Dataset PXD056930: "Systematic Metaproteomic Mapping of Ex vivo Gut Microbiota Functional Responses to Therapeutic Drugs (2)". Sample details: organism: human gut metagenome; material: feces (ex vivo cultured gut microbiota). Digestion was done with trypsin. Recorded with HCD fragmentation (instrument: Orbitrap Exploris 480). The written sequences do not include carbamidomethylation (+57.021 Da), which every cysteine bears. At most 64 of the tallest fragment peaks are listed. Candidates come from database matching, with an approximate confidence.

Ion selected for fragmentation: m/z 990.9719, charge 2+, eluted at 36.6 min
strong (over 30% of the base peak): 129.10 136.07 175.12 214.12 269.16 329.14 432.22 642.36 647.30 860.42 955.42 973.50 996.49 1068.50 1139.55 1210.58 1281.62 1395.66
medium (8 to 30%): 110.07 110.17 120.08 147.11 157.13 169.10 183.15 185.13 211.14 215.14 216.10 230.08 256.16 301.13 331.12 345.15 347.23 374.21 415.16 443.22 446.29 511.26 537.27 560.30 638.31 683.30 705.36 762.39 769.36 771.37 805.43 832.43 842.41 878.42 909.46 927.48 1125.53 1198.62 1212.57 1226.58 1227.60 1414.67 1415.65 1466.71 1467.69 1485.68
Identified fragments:
| m/z | ion |
|---|---|
| 175.12 | y1 |
| 374.21 | y4 |
| 537.27 | y5 |
| 769.36 | y7 |
| 955.42 | y9 |
| 1068.50 | y10 |
| 1139.55 | y11 |
| 1210.58 | y12 |
| 1281.62 | y13 |
| 1395.66 | y14 |
| 1466.71 | y15 |
| 185.13 | b2 |
| 771.37 | b8 |
| 842.41 | b9 |
| 1212.57 | b13 |
| 683.30 | b7-NH3 |
| 157.13 | a2 |
| 214.12 | int AAA |
| 256.16 | int AAI |
| 331.12 | int TND |
| 136.07 | imm(Y) |
Top candidate: ALTNDANAAAIGEMTYGAAR
Match confidence: 99%
Formula: C82H133N25O30S | Precursor mass error: -4.0 ppm | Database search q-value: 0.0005